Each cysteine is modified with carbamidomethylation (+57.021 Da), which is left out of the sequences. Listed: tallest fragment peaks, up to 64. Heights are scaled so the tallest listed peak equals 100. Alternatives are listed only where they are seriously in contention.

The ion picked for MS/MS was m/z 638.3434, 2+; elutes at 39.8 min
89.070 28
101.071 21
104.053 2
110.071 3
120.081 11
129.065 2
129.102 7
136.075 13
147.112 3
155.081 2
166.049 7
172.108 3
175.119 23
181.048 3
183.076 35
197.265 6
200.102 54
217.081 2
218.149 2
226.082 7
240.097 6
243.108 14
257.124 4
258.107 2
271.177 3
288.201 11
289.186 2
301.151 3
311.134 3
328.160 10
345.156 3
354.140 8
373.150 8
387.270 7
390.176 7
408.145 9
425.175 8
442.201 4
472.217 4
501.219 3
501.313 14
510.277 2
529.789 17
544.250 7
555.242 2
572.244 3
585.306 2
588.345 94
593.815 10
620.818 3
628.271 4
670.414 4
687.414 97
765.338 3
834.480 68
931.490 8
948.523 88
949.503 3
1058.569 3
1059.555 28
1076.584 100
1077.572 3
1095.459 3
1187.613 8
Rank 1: AQQNFVSNVIR (0.99)
Modified residues: none | Formula: C55H90N18O17 | Calculated mass: 1274.6731 Da | Precursor mass error: -0.7 ppm | Bond coverage: 9 of 10 | From protein: Presequence protease, mitochondrial (SMACR_03974, A0A8S9A2H5) | Position in protein: 929-939 | Taxon: Sordaria macrospora | Stretches of unproven order: A1-Q2
Fragment assignments: [(101.071, "imm(Q)"), (120.081, "imm(F)"), (172.108, "a2"), (175.119, "y1"), (183.076, "b2-NH3"), (200.102, "b2"), (243.108, "internal QN"), (257.124, "internal QQ"), (271.177, "y2-NH3"), (288.201, "y2"), (301.151, "internal VSN"), (311.134, "b3-NH3"), (328.160, "b3"), (387.270, "y3"), (390.176, "internal QNF"), (425.175, "b4-NH3"), (442.201, "b4"), (501.313, "y4"), (529.789, "y9-H2O(2+)"), (572.244, "b5-NH3"), (588.345, "y5"), (593.815, "y10-H2O(2+)"), (687.414, "y6"), (834.480, "y7"), (931.490, "y8-NH3"), (948.523, "y8"), (1058.569, "y9-H2O"), (1059.555, "y9-NH3"), (1076.584, "y9"), (1187.613, "y10-NH3")]

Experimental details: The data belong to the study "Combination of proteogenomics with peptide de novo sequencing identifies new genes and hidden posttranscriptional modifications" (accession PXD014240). The sample derives from Sordaria macrospora. Sample details: strain: R19027 (wild type); genotype: wild type; genome: PRJNA391581; material: mycelium; time: 7 days; medium: BMM liquid medium; method: trypsin digestion, pH 8. Protein cleavage by trypsin.